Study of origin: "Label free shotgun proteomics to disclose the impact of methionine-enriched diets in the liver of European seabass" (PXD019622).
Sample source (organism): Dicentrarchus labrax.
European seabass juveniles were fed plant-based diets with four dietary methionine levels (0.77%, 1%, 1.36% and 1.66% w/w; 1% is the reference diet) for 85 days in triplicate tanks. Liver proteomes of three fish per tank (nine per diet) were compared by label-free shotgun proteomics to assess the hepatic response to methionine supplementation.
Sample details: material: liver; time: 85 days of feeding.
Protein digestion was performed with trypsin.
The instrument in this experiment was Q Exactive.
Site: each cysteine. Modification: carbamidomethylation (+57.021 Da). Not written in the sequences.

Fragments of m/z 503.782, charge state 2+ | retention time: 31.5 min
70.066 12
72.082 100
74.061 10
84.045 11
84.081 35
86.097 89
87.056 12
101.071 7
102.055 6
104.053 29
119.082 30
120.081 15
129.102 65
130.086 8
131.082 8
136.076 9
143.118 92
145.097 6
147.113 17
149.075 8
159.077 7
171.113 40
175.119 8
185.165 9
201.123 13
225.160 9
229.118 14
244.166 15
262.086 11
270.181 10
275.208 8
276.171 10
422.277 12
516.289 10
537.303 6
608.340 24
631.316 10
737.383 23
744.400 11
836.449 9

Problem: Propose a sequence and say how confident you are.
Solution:
1. GLVEADFKK (0.99)

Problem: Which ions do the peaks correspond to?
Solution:
imm V: 72.082
imm E-H2O: 84.045
imm K-NH3: 84.081
imm L/I: 86.097
imm E: 102.055
imm F: 120.081
y1-H2O: 129.102
y1-NH3: 130.086
a2: 143.118
y1: 147.113
b2: 171.113
int. VE-CO: 201.123
int. VE: 229.118
b3: 270.181
y2: 275.208
int. FK: 276.171
y3: 422.277
y4: 537.303
y5: 608.340
y6: 737.383
y7: 836.449

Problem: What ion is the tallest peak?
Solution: mz=72.082; ion=imm V; description=the immonium ion of valine

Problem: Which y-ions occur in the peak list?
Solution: y1, y2, y3, y4, y5, y6 and y7.

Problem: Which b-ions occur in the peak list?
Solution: b2 and b3.